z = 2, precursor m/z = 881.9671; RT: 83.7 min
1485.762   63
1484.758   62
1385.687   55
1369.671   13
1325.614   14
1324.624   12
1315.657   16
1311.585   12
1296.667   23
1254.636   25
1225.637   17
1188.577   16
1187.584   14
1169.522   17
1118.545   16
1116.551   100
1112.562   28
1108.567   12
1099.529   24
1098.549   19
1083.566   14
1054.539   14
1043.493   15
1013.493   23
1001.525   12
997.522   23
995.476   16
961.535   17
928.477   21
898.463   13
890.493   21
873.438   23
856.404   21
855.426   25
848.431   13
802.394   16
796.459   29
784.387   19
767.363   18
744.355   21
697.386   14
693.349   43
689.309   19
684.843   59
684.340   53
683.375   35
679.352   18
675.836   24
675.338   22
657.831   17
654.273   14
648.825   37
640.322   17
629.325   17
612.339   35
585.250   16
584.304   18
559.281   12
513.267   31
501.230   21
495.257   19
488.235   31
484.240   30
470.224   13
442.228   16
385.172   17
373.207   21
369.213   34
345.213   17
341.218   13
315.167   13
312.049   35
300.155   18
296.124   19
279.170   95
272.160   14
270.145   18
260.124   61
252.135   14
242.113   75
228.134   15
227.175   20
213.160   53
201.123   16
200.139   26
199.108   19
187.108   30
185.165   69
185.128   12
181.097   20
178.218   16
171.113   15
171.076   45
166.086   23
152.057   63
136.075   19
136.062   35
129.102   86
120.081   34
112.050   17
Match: TSALDNSLAKDPTAVIF (prob. 0.99)
PTMs: none
Error: +2.7 ppm
Matched intensity: 57%
Bonds covered: 12 of 16
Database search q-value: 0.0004
Precursor neutral mass: 1761.920 Da
Fragment assignments: 120.081 is F immonium; 166.086 is y1; 171.076 is b2-H2O; 171.113 is int(AV); 181.097 is int(PT-H2O); 185.128 is int(AL); 185.165 is int(VI-CO); 199.108 is int(PT); 200.139 is int(AK); 201.123 is int(SL); 213.160 is int(VI); 242.113 is b3-H2O; 252.135 is int(PTA-H2O); 260.124 is b3; 270.145 is int(PTA); 272.160 is int(SAL); 279.170 is y2; 300.155 is int(ALD); 315.167 is int(NSL); 345.213 is a4; 369.213 is int(PTAV); 373.207 is b4; 385.172 is int(DPTA); 442.228 is int(KDPT); 470.224 is b5-H2O; 488.235 is b5; 585.250 is b6-NH3; 648.825 is b13-H2O++; 657.831 is b13++; 684.340 is b14-H2O++; 684.843 is b14-H2O++ M+1; 689.309 is b7; 693.349 is b14++; 784.387 is b8-H2O; 802.394 is b8; 855.426 is b9-H2O; 856.404 is b9-NH3; 873.438 is b9; 890.493 is y8; 961.535 is y9; 1001.525 is b10; 1098.549 is b11-H2O; 1099.529 is b11-NH3; 1116.551 is b11; 1385.687 is b14; 1484.758 is b15; 1485.762 is b15 M+1

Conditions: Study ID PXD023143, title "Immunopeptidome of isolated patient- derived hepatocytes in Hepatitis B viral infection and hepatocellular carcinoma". The sample under study is from Homo sapiens. No protease step here; the peptides were measured undigested. Spectra from Orbitrap Fusion Lumos, fragmentation method HCD.